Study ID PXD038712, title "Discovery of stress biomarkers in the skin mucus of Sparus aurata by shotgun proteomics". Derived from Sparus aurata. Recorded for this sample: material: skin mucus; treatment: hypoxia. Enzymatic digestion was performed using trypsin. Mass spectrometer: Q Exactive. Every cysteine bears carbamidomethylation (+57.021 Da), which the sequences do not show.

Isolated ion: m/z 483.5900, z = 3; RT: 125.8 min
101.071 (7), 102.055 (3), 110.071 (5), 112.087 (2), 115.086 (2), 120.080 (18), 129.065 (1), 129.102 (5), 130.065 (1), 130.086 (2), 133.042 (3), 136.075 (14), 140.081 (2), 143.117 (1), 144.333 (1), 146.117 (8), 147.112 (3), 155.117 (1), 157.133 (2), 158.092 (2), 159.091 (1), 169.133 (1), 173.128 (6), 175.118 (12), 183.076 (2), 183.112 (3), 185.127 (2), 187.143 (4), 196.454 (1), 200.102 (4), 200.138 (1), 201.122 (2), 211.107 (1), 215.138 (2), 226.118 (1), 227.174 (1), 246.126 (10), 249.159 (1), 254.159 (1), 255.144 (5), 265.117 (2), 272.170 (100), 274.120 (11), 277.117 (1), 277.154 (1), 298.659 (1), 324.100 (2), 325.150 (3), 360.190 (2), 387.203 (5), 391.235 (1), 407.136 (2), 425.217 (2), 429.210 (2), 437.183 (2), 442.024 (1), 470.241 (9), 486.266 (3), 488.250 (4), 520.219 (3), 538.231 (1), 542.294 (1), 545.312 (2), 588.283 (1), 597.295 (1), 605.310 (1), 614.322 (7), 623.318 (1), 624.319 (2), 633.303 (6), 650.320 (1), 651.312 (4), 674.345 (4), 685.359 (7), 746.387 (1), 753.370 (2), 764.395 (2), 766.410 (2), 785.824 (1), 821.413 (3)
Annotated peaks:
- 175.118: y1+
- 272.170: y2+
- 486.266: y4+
- 614.322: y5+
- 685.359: y6+
- 274.120: b2+
- 387.203: b3+
- 488.250: b4+
- 651.312: b5+
- 764.395: b6+
- 158.092: y1-NH3+
- 254.159: y2-H2O+
- 255.144: y2-NH3+
- 597.295: y5-NH3+
- 298.659: y5-H2O++
- 470.241: b4-H2O+
- 633.303: b5-H2O+
- 746.387: b6-H2O+
- 133.042: a1+
- 246.126: a2+
- 623.318: a5+
- 157.133: int. LA-CO
- 185.127: int. LA
- 187.143: int. LT-CO
- 200.102: int. AQ
- 215.138: int. LT
- 227.174: int. IL
- 249.159: int. YL-CO
- 265.117: int. TY
- 277.154: int. YL
- 101.071: imm Q
- 112.087: imm R-NH3
- 136.075: imm Y
Call: CILTYLAQVDPR
Probability correct: 0.99
Mods: only the fixed ones
Theoretical neutral mass: 1447.7493 Da
Share of listed intensity explained: 67%
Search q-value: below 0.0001
Taxon: Sparus aurata
Residues the ladder does not order: C1-I2, V9-D10